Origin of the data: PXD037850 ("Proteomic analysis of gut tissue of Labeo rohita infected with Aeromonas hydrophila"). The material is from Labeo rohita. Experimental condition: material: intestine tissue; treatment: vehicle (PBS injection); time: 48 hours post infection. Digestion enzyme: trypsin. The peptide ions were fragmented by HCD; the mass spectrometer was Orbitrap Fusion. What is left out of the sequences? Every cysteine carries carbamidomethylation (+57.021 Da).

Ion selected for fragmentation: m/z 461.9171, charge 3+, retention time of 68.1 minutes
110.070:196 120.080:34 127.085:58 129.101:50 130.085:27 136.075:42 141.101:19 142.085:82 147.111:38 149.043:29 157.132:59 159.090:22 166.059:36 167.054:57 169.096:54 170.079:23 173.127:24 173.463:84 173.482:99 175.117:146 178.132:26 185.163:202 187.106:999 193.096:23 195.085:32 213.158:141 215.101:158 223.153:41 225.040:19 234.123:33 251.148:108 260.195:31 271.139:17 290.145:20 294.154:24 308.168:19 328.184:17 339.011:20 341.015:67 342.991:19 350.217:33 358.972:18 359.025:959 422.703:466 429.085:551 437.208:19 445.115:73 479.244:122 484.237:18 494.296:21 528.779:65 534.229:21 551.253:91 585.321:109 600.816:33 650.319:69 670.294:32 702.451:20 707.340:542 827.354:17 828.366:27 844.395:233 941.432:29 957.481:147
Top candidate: DVLVLHGVNFDR [0.99]
Modified residues: none
Precursor mass error: -0.8 ppm
Matched intensity: 59%
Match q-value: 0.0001
Fragment matches: {"immonium H": 110.070, "immonium F": 120.080, "y1": 175.117, "int. VL-CO": 185.163, "a2": 187.106, "int. HG": 195.085, "int. VL": 213.158, "b2": 215.101, "int. LH-CO": 223.153, "int. LH": 251.148, "int. GVN": 271.139, "y2": 290.145, "int. HGV": 294.154, "int. LHG": 308.168, "b3": 328.184, "int. VLH": 350.217, "y7^2+": 422.703, "y3": 437.208, "y8^2+": 479.244, "y9^2+": 528.779, "y4-NH3": 534.229, "y4": 551.253, "y10^2+": 585.321, "y5": 650.319, "y6": 707.340, "y7": 844.395, "y8": 957.481}